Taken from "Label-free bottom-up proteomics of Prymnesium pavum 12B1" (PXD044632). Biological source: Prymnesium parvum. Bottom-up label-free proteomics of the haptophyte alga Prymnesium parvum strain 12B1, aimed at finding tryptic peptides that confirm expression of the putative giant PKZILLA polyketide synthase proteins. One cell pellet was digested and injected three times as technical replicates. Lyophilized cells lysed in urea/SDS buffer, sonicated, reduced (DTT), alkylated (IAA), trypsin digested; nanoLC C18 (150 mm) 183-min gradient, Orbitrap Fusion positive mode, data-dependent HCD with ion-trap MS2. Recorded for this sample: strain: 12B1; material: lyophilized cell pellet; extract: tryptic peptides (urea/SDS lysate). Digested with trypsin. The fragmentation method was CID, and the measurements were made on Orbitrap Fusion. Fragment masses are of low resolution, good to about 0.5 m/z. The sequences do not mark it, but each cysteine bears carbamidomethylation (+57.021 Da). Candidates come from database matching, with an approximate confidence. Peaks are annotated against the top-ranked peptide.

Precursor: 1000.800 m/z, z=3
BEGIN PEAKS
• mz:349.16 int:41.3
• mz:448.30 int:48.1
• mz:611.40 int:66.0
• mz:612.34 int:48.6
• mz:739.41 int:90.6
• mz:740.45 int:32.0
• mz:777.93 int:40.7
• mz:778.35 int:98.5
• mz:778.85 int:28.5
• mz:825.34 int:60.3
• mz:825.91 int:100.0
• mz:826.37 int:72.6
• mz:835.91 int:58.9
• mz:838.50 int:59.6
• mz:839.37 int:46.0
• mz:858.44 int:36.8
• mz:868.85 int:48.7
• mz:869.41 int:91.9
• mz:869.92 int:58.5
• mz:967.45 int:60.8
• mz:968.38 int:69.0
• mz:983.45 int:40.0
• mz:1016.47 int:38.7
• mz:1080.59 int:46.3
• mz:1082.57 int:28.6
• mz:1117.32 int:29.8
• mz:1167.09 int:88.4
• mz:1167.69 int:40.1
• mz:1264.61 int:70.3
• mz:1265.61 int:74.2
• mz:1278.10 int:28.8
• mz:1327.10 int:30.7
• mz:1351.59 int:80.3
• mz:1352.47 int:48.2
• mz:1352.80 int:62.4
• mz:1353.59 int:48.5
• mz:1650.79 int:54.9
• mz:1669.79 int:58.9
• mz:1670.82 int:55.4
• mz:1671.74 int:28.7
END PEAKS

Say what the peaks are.
y3 +DSK = 349.16 | y4 +V = 448.30 | y5 +Y = 611.40 | y6 +Q = 739.41 | y7 +V = 838.50 | y8 +E = 967.45 | y9 +L = 1080.59 | y14++ = 825.34 | y15++ +S = 868.85 | b8 = 858.44 | b10 +SA = 1016.47 | b12 +TF = 1264.61 | b13 +S = 1351.59 | y6 isotope = 740.45 | b13 isotope = 1352.47

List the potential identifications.
SLEDGKEVSATFSPNDNELEVQYVDSK
Chance of being right: 99%

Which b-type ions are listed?
b8, b10, b12 and b13.

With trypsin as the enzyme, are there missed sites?
1, after K6.